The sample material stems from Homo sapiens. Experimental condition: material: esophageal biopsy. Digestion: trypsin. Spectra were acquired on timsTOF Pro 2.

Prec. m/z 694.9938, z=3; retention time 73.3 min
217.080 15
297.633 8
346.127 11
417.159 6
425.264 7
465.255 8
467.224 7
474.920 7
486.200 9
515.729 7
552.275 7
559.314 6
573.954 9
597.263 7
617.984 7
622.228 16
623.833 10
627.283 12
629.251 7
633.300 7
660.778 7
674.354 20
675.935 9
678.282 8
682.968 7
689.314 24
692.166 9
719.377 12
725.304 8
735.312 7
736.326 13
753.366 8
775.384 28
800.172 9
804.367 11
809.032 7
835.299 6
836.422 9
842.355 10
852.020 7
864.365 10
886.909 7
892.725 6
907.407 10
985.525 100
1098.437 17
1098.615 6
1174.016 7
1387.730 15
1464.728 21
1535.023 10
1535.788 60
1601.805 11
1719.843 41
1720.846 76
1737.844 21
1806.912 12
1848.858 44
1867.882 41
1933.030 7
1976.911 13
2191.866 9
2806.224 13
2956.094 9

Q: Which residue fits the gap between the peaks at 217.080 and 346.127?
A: Here the gap is 129.047, a match for glutamate (E) with its residue mass of 129.043.

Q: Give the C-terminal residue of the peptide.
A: Arginine (R).

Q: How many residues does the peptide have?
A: Residues: 18.

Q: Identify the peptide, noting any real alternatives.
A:
  SEEW(ox)ADNHLPLTDAELAR, probability 85%

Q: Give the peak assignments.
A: 217.080 [b2+], 346.127 [b3+], 417.159 [TDAE internal], 559.314 [y5+], 674.354 [y6+], 689.314 [precursor-NH3+++], 775.384 [y7+], 985.525 [y9+], 1098.437 [b9+], 1098.615 [y10+], 1464.728 [y13+], 1535.788 [y14+], 1719.843 [y15-H2O+], 1720.846 [y15-NH3+], 1737.844 [y15+], 1848.858 [y16-H2O+]

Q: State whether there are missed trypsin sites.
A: Missed cleavages: none.

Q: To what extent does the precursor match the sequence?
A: The calculated value is m/z 694.9957, and the resulting error is -2.8 ppm.